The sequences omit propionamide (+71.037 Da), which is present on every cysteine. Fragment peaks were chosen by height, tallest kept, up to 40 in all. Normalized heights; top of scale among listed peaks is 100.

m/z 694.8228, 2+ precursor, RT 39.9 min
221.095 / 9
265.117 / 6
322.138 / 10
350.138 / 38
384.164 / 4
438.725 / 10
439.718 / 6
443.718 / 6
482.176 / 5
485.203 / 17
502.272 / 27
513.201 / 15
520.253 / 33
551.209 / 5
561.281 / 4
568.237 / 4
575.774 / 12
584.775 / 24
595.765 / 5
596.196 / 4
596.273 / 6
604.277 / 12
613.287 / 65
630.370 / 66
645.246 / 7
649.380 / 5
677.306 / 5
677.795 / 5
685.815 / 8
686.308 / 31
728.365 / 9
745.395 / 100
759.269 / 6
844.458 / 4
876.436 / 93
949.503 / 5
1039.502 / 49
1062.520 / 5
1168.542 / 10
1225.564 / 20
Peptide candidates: {"YGEYMDKNNVR": "99%"}
Mods: none | Elemental formula: C59H89N17O20S | Calculated monoisotopic mass: 1387.6190 Da | Error: +8.6 ppm | Bond coverage: 7 of 10 | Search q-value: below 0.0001 | Taxon: Homo sapiens | Neutral mass: 1387.631 Da
Labelled peaks: y6 745.40, y7 876.44, y5 630.37, y10^2+ 613.29, y8 1039.50, b3 350.14, y8^2+ 520.25, p-NH3^2+ 686.31, y4 502.27, y9^2+ 584.78, y10 1225.56, a4 485.20, b4 513.20, y9-H2O^2+ 575.77, y10-H2O^2+ 604.28, a3 322.14, y9 1168.54, y7^2+ 438.73, y6-NH3 728.37, b2 221.10, p-H2O^2+ 685.82, b6 759.27

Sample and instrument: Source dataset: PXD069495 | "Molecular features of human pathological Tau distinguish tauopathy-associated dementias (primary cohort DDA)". The sample originates from Homo sapiens. Sample conditions: material: cerebral cortex; clinical group: Alzheimer disease; extract: sarkosyl-insoluble fraction. Peptides were generated by digestion with trypsin. Instrument | timsTOF Pro.